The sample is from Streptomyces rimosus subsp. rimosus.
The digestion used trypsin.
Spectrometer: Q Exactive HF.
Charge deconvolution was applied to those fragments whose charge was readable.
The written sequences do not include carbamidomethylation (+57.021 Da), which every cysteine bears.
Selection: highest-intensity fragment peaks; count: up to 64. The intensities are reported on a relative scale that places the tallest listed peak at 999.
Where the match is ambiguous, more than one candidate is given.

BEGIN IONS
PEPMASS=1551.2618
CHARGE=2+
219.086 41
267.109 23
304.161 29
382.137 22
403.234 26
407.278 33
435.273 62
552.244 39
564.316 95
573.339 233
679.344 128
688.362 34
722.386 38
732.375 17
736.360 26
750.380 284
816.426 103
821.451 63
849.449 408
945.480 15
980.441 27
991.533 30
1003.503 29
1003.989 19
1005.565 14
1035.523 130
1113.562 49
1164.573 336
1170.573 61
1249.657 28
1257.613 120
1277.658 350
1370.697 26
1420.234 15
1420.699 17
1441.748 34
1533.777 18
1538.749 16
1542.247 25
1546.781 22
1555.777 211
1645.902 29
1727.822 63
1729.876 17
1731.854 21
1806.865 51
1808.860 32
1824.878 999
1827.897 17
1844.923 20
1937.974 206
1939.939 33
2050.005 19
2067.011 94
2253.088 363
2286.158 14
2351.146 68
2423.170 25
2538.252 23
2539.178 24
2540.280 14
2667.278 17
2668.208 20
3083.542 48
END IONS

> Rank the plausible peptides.
1) ALLHEDAVWELPGDNAISGPAEGADAVVER [secure, 99%]

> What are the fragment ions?
304.161: y2 +ER; 403.234: y3 +V; 573.339: y5 +AV; 688.362: y6 +D; 816.426: y8 +GA; 945.480: y9 +E; 1113.562: y11 +PA; 1170.573: y12 +G; 1257.613: y13 +S; 1370.697: y14 +I; 1441.748: y15 +A; 1555.777: y16 +N; 1727.822: y18 +GD; 1824.878: y19 +P; 1937.974: y20 +L; 2067.011: y21 +E; 2253.088: y22 +W; 2423.170: y24 +AV; 2667.278: y26 +ED; 435.273: b4; 564.316: b5 +E; 679.344: b6 +D; 750.380: b7 +A; 849.449: b8 +V; 1035.523: b9 +W; 1164.573: b10 +E; 1277.658: b11 +L; 1731.854: b16; 1844.923: b17 +I; 1538.749: y16-NH3; 1806.865: y19-H2O; 2050.005: y21-NH3; 732.375: b7-H2O; 1827.897: b17-NH3; 407.278: a4; 722.386: a7; 821.451: a8; 1249.657: a11; 1542.247: p-H2O(2+); 267.109: int(HE); 382.137: int(HED)

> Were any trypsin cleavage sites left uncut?
Missed sites: 0.

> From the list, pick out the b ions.
b4, b5, b6, b7, b8, b9, b10, b11, b16 and b17.

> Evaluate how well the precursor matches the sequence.
-0.4 ppm, based on a calculated m/z of 1551.2624.

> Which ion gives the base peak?
The annotation at m/z 1824.878 is y19, which stands for the last 19 residues (PGDNAISGPAEGADAVVER), charge 1+.